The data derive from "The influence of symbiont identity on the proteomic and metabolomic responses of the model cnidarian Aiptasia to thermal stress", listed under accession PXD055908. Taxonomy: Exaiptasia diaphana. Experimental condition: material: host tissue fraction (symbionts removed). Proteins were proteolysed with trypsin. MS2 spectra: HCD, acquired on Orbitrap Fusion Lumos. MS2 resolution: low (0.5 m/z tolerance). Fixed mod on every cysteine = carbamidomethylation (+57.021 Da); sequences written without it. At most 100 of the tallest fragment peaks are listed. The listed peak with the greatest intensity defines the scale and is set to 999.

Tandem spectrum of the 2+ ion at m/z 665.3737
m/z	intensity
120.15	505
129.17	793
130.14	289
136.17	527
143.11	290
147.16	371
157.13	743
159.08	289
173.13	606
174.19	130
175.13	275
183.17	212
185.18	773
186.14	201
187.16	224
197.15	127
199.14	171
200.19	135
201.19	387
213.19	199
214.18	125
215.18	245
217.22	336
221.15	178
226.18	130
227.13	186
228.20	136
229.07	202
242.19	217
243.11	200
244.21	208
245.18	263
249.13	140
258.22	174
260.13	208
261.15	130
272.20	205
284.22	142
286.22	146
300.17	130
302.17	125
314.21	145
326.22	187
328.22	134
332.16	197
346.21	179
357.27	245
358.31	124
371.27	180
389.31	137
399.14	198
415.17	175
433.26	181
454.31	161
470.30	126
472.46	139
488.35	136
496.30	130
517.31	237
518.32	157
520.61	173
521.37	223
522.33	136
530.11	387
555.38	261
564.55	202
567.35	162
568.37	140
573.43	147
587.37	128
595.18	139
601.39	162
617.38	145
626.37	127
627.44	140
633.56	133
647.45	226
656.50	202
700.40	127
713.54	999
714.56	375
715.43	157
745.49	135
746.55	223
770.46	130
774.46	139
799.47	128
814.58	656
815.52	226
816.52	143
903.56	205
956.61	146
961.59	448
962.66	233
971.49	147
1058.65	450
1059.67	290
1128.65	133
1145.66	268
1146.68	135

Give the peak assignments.
147.16: y1 +K
260.13: y2 +L
389.31: y3 +E
517.31: y4 +Q
713.54: y6 +PV
357.27: y6^2
814.58: y7 +T
961.59: y8 +F
1058.65: y9 +P
530.11: y9^2
1145.66: y10 +S
573.43: y10^2
185.18: b2 +AI
272.20: b3 +S
617.38: b6 +PFT
129.17: y1-18
371.27: y3-18
1128.65: y10-17
157.13: a2
244.21: a3
488.35: a5
656.50: parent-18^2
120.15: F immonium
714.56: y6+i
815.52: y7+i
962.66: y8+i
1059.67: y9+i
1146.68: y10+i

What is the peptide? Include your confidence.
AISPFTPVQELK [very high, 99%]

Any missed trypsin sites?
No.

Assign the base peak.
The annotation at m/z 713.54 is y6, which stands for the last 6 residues (PVQELK), charge 1+.

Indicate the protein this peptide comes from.
6-phosphofructokinase (A0A913WX44), residues 696 to 707.

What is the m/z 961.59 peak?
At m/z 961.59: y8, corresponding to the last 8 residues (FTPVQELK), charge 1+.